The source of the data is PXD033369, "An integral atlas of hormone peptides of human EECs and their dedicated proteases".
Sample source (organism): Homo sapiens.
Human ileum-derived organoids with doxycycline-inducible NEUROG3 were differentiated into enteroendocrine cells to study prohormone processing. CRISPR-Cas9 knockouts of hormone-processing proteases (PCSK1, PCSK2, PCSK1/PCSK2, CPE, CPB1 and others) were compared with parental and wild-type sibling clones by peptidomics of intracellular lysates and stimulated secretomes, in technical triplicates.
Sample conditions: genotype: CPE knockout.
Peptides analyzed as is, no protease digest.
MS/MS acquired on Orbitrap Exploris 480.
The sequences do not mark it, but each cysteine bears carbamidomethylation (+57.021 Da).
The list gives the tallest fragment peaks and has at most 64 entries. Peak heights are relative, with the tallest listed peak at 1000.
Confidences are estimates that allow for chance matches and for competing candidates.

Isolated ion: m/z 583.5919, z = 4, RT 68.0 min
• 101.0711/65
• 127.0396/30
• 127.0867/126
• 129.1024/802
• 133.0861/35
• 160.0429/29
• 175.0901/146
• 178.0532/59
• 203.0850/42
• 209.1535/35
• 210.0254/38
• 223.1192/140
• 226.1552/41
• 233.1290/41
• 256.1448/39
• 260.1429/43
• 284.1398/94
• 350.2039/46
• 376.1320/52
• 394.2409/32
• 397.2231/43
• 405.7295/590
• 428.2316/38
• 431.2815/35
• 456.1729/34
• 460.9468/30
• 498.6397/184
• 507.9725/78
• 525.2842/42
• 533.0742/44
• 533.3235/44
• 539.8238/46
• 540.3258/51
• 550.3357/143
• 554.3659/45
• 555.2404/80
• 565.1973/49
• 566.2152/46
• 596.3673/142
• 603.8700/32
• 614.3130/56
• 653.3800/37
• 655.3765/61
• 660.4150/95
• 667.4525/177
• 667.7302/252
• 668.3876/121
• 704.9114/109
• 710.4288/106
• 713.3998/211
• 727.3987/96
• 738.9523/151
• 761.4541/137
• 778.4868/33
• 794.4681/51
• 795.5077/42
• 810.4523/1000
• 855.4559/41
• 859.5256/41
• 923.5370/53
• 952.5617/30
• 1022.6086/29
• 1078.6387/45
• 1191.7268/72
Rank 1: AMKPWIQPKTKVIPYVRYL
Probability: 0.99
Formula: C113H179N27O24S | Precursor mass error: +2.1 ppm | Matched intensity: 62% | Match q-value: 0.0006 | Protein match: Alpha-S2-casein (CSN1S2, P02663) | Organism: Bos taurus | Order taken from the database: A1-M2, P8-K11, V16-L19
Explained peaks:
• 101.0711/65 <Q immonium>
• 127.0396/30 <unassigned>
• 127.0867/126 <unassigned>
• 129.1024/802 <unassigned>
• 133.0861/35 <unassigned>
• 160.0429/29 <unassigned>
• 175.0901/146 <a2>
• 178.0532/59 <unassigned>
• 203.0850/42 <b2>
• 209.1535/35 <unassigned>
• 210.0254/38 <unassigned>
• 223.1192/140 <unassigned>
• 226.1552/41 <internal KP>
• 233.1290/41 <unassigned>
• 256.1448/39 <internal PW-CO>
• 260.1429/43 <internal MK>
• 284.1398/94 <internal PW>
• 350.2039/46 <unassigned>
• 376.1320/52 <unassigned>
• 394.2409/32 <unassigned>
• 397.2231/43 <internal PWI>
• 405.7295/590 <y6++>
• 428.2316/38 <b4>
• 431.2815/35 <unassigned>
• 456.1729/34 <unassigned>
• 460.9468/30 <unassigned>
• 498.6397/184 <unassigned>
• 507.9725/78 <b13+++>
• 525.2842/42 <internal PWIQ>
• 533.0742/44 <y17++++>
• 533.3235/44 <y17++++ iso1>
• 539.8238/46 <unassigned>
• 540.3258/51 <b14+++>
• 550.3357/143 <y4>
• 554.3659/45 <internal PKTKV>
• 555.2404/80 <unassigned>
• 565.1973/49 <unassigned>
• 566.2152/46 <unassigned>
• 596.3673/142 <unassigned>
• 603.8700/32 <unassigned>
• 614.3130/56 <b5>
• 653.3800/37 <unassigned>
• 655.3765/61 <b11++>
• 660.4150/95 <unassigned>
• 667.4525/177 <internal PKTKVI>
• 667.7302/252 <y16+++>
• 668.3876/121 <unassigned>
• 704.9114/109 <b12++>
• 710.4288/106 <y17+++>
• 713.3998/211 <y5>
• 727.3987/96 <b6>
• 738.9523/151 <y12++>
• 761.4541/137 <b13++>
• 778.4868/33 <unassigned>
• 794.4681/51 <y13-NH3++>
• 795.5077/42 <unassigned>
• 810.4523/1000 <y6>
• 855.4559/41 <b7>
• 859.5256/41 <y14++>
• 923.5370/53 <y7>
• 952.5617/30 <y15++>
• 1022.6086/29 <y8>
• 1078.6387/45 <unassigned>
• 1191.7268/72 <unassigned>